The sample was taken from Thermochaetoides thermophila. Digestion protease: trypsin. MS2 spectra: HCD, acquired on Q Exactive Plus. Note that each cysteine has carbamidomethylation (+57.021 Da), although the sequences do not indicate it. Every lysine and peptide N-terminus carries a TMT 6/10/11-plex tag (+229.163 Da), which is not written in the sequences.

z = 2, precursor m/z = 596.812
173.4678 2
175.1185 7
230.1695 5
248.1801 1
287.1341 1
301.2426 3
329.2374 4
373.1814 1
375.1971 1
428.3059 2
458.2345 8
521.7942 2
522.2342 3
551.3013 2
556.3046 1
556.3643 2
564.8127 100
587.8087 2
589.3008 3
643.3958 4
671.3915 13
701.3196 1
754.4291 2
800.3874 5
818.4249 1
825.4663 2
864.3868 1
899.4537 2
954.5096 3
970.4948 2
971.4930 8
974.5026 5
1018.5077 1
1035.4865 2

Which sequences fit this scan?
VVQDM(+15.99)AER
Probability: 0.99

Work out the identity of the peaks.
y1 175.1185
whole tag 230.1695
y2-NH3 287.1341
a1 301.2426
b1 329.2374
y3 375.1971
b2 428.3059
y4-CH4SO 458.2345
y4 522.2342
b3 556.3643
parent-CH4SO(2+) 564.8127
parent-H2O(2+) 587.8087
a4 643.3958
b4 671.3915
y6-CH4SO 701.3196
b5-CH4SO 754.4291
y7-CH4SO 800.3874
b5 818.4249
b6-CH4SO 825.4663
y7 864.3868
b7-CH4SO 954.5096
b7 1018.5077

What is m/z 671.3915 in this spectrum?
The peak at m/z 671.3915 is the ion b4, which here means the first 4 residues (VVQD), charge 1+.